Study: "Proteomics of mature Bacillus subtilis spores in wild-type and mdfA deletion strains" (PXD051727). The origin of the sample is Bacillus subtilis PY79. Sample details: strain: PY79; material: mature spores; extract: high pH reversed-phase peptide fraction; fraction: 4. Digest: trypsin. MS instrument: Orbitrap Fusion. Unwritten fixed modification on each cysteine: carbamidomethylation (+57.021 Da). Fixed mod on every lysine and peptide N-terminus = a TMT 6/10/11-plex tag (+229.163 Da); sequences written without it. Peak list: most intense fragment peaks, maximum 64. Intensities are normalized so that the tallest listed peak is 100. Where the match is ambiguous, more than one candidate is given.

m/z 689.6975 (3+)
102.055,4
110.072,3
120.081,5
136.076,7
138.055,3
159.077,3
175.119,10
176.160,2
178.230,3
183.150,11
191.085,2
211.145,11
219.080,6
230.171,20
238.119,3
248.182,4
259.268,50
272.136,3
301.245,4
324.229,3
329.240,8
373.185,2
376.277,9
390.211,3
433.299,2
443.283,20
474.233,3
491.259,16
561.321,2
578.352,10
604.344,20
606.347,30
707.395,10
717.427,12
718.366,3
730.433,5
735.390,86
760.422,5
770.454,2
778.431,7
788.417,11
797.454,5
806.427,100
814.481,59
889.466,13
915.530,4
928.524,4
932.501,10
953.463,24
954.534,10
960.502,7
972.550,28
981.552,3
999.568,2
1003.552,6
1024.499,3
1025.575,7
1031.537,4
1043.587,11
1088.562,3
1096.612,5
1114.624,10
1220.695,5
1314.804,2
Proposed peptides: {"VNYEAM[Oxidation]AAGTPLITTNR": "99%"}
Mods: oxidation on M6
Chemical formula: C86[13C]4H148N23[15N]O29S
Mass error: +1.8 ppm
Bond coverage: 15 of 16
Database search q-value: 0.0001
Order taken from the database: T15-N16
Assigned peaks: b(5) 806.427, b(4) 735.390, y(7) 814.481, b(3) 606.347, y(9) 972.550, b(6) 953.463, b(2) 443.283, cleaved tag 230.171, y(5) 604.344, y(4) 491.259, b(6)-CH4SO 889.466, y(6) 717.427, y(10) 1043.587, int. PL 211.145, b(5)-H2O 788.417, int. PL-CO 183.150, y(9)-H2O 954.534, a(3) 578.352, a(4) 707.395, y(1) 175.119, y(11) 1114.624, b(1) 329.240, b(7)-CH4SO 960.502, a(5) 778.431, imm Y 136.076, y(10)-H2O 1025.575, int. AM[Oxidation] 219.080, y(7)-NH3 797.454, y(11)-H2O 1096.612, b(8)-CH4SO 1031.537, y(8) 915.530, imm E 102.055, a(1) 301.245, y(2)-NH3 272.136, y(4)-NH3 474.233, b(4)-NH3 718.366, y(3) 390.211, b(7) 1024.499, b(9)-CH4SO 1088.562, int. PLI 324.229, int. GT 159.077, int. AM[Oxidation]-CO 191.085, y(3)-NH3 373.185